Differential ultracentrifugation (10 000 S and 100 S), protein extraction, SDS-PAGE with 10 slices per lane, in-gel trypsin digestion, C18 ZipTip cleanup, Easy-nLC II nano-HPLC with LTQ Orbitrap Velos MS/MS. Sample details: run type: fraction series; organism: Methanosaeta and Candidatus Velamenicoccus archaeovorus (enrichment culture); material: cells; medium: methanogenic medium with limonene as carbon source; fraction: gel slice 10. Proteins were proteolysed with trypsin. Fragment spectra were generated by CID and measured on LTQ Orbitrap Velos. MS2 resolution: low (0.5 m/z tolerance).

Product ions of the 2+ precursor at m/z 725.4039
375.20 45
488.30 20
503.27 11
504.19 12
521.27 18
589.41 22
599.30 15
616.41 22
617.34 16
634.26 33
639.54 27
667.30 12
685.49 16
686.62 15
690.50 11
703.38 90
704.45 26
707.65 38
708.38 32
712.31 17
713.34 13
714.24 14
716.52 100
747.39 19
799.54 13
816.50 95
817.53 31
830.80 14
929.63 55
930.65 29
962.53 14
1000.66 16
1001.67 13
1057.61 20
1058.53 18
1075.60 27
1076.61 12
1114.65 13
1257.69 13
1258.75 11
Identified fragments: 375.20 y3, 488.30 y4, 589.41 y5, 703.38 y6, 816.50 y7, 929.63 y8, 1000.66 y9, 1114.65 y10, 639.54 y11(2+), 521.27 b5, 634.26 b6, 747.39 b7, 962.53 b9, 1075.60 b10, 503.27 b5-H2O, 504.19 b5-NH3, 616.41 b6-H2O, 1057.61 b10-H2O, 1257.69 b12-H2O, 716.52 p-H2O(2+), 704.45 y6 iso1, 817.53 y7 iso1, 930.65 y8 iso1, 1076.61 b10 iso1, 1258.75 b12-H2O iso1
Proposed peptides:
#1 ATYNALINTITVR (75%)
#2 ATYNALLNTITVR (20%)